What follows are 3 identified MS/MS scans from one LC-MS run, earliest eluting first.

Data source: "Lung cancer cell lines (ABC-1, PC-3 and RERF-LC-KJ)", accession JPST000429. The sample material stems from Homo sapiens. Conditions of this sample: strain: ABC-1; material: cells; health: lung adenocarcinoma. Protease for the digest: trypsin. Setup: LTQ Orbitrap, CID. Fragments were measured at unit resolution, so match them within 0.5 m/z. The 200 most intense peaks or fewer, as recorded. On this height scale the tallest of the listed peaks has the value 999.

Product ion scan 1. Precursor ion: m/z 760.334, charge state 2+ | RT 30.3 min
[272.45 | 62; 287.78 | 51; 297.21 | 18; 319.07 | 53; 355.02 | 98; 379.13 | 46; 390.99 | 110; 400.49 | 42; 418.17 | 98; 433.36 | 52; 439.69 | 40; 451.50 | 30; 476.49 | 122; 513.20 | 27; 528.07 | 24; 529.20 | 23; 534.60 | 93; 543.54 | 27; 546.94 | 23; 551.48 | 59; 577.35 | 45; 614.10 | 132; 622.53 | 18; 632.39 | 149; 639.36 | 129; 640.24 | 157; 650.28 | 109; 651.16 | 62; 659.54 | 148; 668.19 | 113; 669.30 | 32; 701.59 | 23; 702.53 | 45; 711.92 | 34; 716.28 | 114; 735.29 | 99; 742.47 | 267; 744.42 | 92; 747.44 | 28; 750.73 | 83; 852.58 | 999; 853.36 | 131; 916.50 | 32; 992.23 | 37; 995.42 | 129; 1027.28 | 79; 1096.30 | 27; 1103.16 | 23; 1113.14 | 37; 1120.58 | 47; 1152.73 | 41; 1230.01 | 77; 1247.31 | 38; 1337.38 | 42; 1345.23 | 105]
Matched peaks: 272.45 = y2; 379.13 = a4; 400.49 = y3; 640.24 = a6 or y5-H2O; 650.28 = b6-H2O; 659.54 = y11 2+; 668.19 = b6; 669.30 = b6 isotope; 747.44 = b7-H2O; 852.58 = y7; 1120.58 = b10
Proposed peptides:
1) SDFGSC[+71.0371]PPEEQPR, fairly confident, 90%
From protein: Esterase OVCA2 (OVCA2, Q8WZ82)

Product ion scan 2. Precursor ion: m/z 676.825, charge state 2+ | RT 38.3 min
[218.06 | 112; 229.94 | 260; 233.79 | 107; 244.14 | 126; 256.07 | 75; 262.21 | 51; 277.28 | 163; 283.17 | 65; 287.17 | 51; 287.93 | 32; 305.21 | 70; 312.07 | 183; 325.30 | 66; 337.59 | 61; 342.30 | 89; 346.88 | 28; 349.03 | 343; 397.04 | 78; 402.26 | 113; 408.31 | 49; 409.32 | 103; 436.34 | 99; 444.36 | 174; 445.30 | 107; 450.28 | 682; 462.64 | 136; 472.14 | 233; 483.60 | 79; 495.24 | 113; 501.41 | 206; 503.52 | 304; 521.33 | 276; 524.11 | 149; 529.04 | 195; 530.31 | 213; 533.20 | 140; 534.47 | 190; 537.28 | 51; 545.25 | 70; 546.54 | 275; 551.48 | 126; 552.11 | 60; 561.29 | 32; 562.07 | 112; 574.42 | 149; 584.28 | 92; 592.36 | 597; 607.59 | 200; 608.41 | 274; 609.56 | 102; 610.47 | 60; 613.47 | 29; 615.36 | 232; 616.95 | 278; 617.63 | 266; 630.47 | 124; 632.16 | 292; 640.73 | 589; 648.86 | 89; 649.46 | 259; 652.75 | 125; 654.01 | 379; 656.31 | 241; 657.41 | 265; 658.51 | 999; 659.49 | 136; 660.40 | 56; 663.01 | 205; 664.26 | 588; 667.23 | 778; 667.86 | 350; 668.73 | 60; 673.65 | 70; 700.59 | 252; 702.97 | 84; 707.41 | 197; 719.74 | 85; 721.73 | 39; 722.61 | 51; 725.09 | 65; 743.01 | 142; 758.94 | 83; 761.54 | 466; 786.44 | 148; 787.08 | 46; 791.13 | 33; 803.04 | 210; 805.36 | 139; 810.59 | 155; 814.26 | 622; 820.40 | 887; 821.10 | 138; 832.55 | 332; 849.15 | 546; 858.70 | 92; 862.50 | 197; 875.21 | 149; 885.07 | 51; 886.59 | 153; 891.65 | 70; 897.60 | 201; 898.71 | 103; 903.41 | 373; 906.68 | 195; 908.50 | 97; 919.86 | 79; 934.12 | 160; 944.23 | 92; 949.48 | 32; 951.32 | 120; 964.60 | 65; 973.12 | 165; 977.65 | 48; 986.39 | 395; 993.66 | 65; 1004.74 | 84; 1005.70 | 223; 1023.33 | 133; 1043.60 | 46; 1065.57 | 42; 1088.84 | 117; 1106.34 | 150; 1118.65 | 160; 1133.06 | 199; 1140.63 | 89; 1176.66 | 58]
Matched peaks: 244.14 = b3; 349.03 = y2; 444.36 = b5-H2O; 450.28 = y3; 521.33 = y4; 533.20 = b6; 592.36 = y5; 667.86 = parent-H2O 2+; 761.54 = b8; 820.40 = y7; 832.55 = b9; 891.65 = y8; 903.41 = b10
Proposed peptides:
1) AATMSAVEAATC[+71.0371]R, fairly confident, 90%
From protein: Pyrroline-5-carboxylate reductase 3 (PYCR3, Q53H96)

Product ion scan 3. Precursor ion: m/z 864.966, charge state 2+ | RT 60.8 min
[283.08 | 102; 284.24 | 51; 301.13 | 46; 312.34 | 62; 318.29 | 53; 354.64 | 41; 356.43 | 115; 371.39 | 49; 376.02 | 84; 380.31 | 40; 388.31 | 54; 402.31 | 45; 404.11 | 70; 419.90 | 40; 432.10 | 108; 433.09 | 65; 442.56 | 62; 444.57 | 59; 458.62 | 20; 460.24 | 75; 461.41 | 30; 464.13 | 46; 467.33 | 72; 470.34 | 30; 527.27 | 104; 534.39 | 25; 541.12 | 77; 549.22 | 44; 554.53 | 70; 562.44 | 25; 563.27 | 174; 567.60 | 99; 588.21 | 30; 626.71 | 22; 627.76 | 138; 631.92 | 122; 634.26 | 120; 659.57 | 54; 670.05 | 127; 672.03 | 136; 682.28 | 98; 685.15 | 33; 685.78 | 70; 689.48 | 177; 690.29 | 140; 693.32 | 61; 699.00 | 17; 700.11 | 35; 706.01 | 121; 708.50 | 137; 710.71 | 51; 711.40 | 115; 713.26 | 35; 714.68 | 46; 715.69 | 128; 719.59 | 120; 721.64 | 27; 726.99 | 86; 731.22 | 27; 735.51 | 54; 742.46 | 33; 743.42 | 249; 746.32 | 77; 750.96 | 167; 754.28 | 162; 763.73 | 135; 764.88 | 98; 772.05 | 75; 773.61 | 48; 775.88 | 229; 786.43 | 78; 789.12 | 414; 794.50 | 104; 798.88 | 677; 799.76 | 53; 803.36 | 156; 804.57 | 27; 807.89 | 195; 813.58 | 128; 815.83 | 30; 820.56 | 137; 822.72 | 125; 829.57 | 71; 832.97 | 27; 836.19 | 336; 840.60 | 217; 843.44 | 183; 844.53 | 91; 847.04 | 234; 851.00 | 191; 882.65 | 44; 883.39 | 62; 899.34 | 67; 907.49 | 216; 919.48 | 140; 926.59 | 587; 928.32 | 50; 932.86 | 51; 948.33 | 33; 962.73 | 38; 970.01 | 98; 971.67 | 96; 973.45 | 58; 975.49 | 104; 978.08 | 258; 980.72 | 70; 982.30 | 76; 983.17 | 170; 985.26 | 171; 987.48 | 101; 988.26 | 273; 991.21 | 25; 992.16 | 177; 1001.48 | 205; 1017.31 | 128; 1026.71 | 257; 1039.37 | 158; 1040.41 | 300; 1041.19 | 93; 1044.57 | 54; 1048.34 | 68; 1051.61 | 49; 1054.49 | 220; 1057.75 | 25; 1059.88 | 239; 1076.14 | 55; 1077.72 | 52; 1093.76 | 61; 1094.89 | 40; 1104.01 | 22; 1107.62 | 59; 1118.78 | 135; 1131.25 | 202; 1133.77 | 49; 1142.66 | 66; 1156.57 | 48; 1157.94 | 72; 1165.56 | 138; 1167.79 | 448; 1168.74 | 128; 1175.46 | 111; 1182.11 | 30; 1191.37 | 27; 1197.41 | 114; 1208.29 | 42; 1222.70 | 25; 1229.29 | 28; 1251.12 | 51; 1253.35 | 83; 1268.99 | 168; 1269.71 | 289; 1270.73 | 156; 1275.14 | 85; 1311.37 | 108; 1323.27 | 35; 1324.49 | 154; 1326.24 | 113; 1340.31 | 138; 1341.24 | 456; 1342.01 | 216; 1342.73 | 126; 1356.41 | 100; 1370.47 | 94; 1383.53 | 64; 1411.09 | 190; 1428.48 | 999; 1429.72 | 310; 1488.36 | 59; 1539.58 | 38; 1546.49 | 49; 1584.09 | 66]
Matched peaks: 301.13 = y3; 388.31 = y4; 460.24 = b4; 461.41 = b4 isotope; 562.44 = y5; 786.43 = y7-NH3; 798.88 = b14 2+; 803.36 = y7; 813.58 = b7; 926.59 = b8; 1044.57 = y9; 1167.79 = b10; 1168.74 = b10 isotope; 1269.71 = y11; 1270.73 = y11 isotope
Proposed peptides:
1) KLFAPQQILQC[+71.0371]SPAN, fairly confident, 90%
From protein: Thymidine kinase, cytosolic (TK1, P04183)